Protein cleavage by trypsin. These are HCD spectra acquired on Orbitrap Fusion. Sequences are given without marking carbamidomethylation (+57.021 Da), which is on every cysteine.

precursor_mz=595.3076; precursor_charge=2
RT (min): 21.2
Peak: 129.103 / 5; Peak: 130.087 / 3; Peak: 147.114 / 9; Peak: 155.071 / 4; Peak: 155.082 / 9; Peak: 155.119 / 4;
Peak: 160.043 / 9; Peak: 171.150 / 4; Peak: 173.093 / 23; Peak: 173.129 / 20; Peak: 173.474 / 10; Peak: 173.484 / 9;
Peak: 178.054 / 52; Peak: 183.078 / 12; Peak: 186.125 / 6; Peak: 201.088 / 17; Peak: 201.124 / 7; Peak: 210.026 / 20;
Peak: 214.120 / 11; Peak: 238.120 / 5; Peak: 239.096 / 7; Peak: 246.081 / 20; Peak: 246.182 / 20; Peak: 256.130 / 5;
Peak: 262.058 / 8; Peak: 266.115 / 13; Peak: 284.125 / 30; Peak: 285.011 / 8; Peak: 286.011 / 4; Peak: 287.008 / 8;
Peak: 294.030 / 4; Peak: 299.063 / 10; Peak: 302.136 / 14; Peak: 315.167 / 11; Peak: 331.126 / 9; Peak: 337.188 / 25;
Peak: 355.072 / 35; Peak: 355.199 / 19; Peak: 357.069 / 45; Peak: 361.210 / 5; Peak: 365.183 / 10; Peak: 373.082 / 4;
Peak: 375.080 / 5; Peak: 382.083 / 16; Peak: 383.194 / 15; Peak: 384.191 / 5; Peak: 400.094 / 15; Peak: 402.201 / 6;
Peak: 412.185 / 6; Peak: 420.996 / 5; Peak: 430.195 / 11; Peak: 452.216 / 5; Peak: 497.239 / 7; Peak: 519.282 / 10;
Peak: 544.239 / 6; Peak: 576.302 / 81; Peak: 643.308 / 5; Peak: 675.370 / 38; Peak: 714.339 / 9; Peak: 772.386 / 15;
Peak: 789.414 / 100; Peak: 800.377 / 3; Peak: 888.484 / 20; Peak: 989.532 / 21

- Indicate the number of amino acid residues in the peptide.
  12 amino acid residues.

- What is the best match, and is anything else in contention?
  EATVNVGGTDVK
P(correct): 99%
Other contenders: none close

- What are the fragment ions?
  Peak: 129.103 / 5 y1-H2O+; Peak: 130.087 / 3 y1-NH3+; Peak: 147.114 / 9 y1+; Peak: 155.071 / 4 ?; Peak: 155.082 / 9 ?; Peak: 155.119 / 4 ?;
Peak: 160.043 / 9 ?; Peak: 171.150 / 4 ?; Peak: 173.093 / 23 a2+; Peak: 173.129 / 20 TV-CO internal; Peak: 173.474 / 10 ?; Peak: 173.484 / 9 ?;
Peak: 178.054 / 52 ?; Peak: 183.078 / 12 b2-H2O+; Peak: 186.125 / 6 VN-CO internal; Peak: 201.088 / 17 b2+; Peak: 201.124 / 7 TV internal; Peak: 210.026 / 20 ?;
Peak: 214.120 / 11 VN internal; Peak: 238.120 / 5 ?; Peak: 239.096 / 7 ?; Peak: 246.081 / 20 ?; Peak: 246.182 / 20 y2+; Peak: 256.130 / 5 ?;
Peak: 262.058 / 8 ?; Peak: 266.115 / 13 ?; Peak: 284.125 / 30 b3-H2O+; Peak: 285.011 / 8 ?; Peak: 286.011 / 4 ?; Peak: 287.008 / 8 ?;
Peak: 294.030 / 4 ?; Peak: 299.063 / 10 ?; Peak: 302.136 / 14 b3+; Peak: 315.167 / 11 TVN internal; Peak: 331.126 / 9 GGTD internal; Peak: 337.188 / 25 ?;
Peak: 355.072 / 35 ?; Peak: 355.199 / 19 ?; Peak: 357.069 / 45 ?; Peak: 361.210 / 5 y3+; Peak: 365.183 / 10 ?; Peak: 373.082 / 4 ?;
Peak: 375.080 / 5 ?; Peak: 382.083 / 16 ?; Peak: 383.194 / 15 b4-H2O+; Peak: 384.191 / 5 ?; Peak: 400.094 / 15 ?; Peak: 402.201 / 6 ?;
Peak: 412.185 / 6 ?; Peak: 420.996 / 5 ?; Peak: 430.195 / 11 ?; Peak: 452.216 / 5 ?; Peak: 497.239 / 7 b5-H2O+; Peak: 519.282 / 10 y5+;
Peak: 544.239 / 6 ?; Peak: 576.302 / 81 y6+; Peak: 643.308 / 5 ?; Peak: 675.370 / 38 y7+; Peak: 714.339 / 9 ?; Peak: 772.386 / 15 y8-NH3+;
Peak: 789.414 / 100 y8+; Peak: 800.377 / 3 ?; Peak: 888.484 / 20 y9+; Peak: 989.532 / 21 y10+

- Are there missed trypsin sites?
  Count: 0.

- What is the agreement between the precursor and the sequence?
  Error in ppm: +1.7 (calculated m/z 595.3066).

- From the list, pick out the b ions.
  b2 and b3.